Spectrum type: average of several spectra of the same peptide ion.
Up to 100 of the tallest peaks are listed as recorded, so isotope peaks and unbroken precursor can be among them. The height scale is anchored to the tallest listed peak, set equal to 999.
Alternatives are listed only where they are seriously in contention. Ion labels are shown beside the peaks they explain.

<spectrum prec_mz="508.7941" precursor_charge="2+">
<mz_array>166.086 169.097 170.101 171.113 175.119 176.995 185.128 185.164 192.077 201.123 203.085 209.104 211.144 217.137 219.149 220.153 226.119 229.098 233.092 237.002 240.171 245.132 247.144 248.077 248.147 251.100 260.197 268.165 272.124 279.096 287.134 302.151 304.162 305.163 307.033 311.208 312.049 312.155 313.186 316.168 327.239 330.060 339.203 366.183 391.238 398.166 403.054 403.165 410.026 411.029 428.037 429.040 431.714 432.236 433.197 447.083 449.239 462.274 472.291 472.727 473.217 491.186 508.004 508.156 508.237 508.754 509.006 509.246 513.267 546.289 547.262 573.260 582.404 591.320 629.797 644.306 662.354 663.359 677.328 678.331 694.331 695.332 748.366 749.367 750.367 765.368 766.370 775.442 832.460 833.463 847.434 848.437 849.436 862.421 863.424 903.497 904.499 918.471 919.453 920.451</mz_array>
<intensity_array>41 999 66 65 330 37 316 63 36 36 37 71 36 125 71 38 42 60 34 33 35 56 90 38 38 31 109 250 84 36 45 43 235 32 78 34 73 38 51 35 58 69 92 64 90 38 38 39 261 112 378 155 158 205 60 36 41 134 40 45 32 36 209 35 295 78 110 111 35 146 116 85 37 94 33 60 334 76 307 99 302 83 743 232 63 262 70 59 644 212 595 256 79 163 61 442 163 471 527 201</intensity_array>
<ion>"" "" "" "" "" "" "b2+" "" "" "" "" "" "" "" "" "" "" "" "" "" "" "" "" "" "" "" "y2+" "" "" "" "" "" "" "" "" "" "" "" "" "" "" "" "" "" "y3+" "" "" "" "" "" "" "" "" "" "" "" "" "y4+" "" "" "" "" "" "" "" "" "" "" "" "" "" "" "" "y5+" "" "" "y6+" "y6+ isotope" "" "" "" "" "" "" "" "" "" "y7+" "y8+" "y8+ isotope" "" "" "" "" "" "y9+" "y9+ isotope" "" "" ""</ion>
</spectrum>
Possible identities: {"IAGLAEAMLK": "99%"}
Formula: C45H81N11O13S | Matched intensity: 19% | Protein match: Asparagine--tRNA ligase (asnS, P0A8M0) | Residues: 262-271 | Order not fixed by the main ion series: L9-K10

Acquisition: Biological source: Escherichia coli. Method used for fragmentation: HCD.